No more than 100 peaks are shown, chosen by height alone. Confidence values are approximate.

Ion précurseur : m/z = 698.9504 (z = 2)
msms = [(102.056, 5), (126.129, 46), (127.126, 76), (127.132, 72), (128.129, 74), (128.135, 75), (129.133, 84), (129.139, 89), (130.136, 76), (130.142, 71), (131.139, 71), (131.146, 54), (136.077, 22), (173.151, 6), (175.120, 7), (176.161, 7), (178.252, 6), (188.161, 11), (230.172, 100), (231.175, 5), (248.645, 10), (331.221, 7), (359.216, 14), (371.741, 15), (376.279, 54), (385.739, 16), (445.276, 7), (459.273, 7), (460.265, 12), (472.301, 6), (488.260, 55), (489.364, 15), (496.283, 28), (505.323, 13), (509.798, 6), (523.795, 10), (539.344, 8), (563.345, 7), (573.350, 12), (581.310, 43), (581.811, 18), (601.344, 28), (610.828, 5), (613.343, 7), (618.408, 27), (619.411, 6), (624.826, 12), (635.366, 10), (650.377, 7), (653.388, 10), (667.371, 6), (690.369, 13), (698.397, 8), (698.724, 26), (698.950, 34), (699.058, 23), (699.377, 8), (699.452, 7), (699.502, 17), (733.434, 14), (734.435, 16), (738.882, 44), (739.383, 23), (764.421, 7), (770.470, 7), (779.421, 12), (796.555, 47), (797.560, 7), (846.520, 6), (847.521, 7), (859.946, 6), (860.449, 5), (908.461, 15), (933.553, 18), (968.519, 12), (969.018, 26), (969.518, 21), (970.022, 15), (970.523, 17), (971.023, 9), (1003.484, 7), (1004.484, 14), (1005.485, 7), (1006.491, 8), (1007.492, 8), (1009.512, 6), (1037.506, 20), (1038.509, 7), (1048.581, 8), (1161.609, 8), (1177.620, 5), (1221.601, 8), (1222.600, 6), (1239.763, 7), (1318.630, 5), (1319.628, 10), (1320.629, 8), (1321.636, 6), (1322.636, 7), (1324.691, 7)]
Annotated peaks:
230.17,intact tag
129.14,reporter
129.13,reporter
127.13,reporter
130.14,reporter
128.14,reporter
128.13,reporter
127.13,reporter
131.14,reporter
130.14,reporter
488.26,b2
131.15,reporter
376.28,y1
796.56,y5
126.13,reporter
698.95,p++
601.34,b3
489.36,y2
359.22,b1
573.35,a3
460.27,a2
797.56,y5 isotope
699.45,p++ isotope
331.22,a1
102.06,immonium E
231.18,intact tag isotope
Possible sequences:
  (+229.16)-EQ(+0.98)LPPIIK(+229.16): 0.99
Mass error: +8.5 ppm
Share of listed intensity explained: 58%
Bonds covered: 5 of 7
Taxon: Desulfitobacterium hafniense
Observed mass: 1395.886 Da
Residues whose order the peaks leave open: P4-I6

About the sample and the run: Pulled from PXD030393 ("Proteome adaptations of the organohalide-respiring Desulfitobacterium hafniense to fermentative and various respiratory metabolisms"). The sample originates from Desulfitobacterium hafniense DCB-2. Protease: trypsin. Instrument = Orbitrap Fusion Lumos; fragmentation = HCD.